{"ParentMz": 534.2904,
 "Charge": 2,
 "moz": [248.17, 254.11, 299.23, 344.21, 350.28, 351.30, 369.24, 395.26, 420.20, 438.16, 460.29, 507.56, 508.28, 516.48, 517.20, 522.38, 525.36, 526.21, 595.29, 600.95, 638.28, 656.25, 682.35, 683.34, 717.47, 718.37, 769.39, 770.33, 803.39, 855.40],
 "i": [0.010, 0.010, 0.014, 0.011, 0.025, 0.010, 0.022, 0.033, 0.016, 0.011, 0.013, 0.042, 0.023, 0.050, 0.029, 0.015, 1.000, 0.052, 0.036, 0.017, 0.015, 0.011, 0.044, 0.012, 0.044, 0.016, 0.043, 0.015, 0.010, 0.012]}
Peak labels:
m/z 525.36: parent-H2O^2
m/z 682.35: y6
m/z 769.39: y7
m/z 595.29: y5
m/z 395.26: y3
m/z 508.28: y4
m/z 369.24: b4-NH3
m/z 770.33: y7 M+1
m/z 683.34: y6 M+1
m/z 248.17: y2
Best candidate: QGLSSSLFTK
Est. probability: 99%
Other possibilities: none in contention
Mods: none; Calculated mass: 1066.5659 Da; Intensity explained: 74%; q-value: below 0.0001; Order not shown by the fragments: Q1-L3, T9-K10

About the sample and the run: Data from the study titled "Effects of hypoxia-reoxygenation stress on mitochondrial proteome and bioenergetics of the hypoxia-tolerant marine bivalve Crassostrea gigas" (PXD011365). The material is from Magallana gigas. Recorded for this sample: material: gill mitochondria; extract: phosphoprotein-enriched mitochondrial proteins. Protein digestion was performed with trypsin. The fragment scans are low resolution (about ±0.5 m/z).